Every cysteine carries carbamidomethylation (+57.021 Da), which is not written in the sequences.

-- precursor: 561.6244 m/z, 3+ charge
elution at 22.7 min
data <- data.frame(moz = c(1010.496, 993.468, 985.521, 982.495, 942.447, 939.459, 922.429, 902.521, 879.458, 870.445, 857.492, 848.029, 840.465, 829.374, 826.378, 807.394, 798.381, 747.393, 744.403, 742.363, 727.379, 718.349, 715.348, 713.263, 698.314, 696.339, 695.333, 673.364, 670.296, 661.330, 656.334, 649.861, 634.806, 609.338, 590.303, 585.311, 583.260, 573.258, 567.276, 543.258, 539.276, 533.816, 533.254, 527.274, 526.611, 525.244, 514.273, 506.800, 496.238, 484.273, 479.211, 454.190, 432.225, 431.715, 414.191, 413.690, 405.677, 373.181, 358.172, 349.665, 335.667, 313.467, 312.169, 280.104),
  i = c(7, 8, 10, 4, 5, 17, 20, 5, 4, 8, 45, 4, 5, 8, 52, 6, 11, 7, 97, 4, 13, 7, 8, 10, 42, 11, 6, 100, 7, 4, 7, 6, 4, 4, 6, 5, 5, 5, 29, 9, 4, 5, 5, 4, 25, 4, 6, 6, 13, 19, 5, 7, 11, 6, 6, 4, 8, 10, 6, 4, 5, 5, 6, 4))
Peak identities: 673.364 y5, 744.403 y6, 826.378 b7, 857.492 y7, 698.314 b6, 567.276 b5, 922.429 b8-17, 484.273 y8-18^2+, 939.459 b8, 496.238 b4, 727.379 y6-17, 432.225 y3, 798.381 a7, 543.258 y4-17, 993.468 b9-17, 656.334 y5-17, 454.190 int(HNAM), 1010.496 b9, 479.211 b4-17, 840.465 y7-17, 585.311 y10-18^2+, 349.665 b6^2+, 413.690 b7^2+, 539.276 a5
Candidates:
#1 MIHNAMQLALQQER (prob. 0.99)
Modifications: none
Monoisotopic mass: 1681.8392 Da
Matched intensity: 67%
Cleavages seen: 7 of 13
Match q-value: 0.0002
Protein match: Uncharacterized protein (AM587_10004342, W2NE19)
Protein positions: 80-93
Neutral mass: 1681.851 Da

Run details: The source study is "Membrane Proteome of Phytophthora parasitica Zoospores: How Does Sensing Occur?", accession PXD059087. The origin of the sample is Phytophthora nicotianae. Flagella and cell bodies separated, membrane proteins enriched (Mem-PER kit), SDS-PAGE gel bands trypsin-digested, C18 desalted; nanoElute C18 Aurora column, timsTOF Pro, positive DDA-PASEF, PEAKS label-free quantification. Proteins were subjected to digestion with trypsin. The peptides were measured on timsTOF Pro.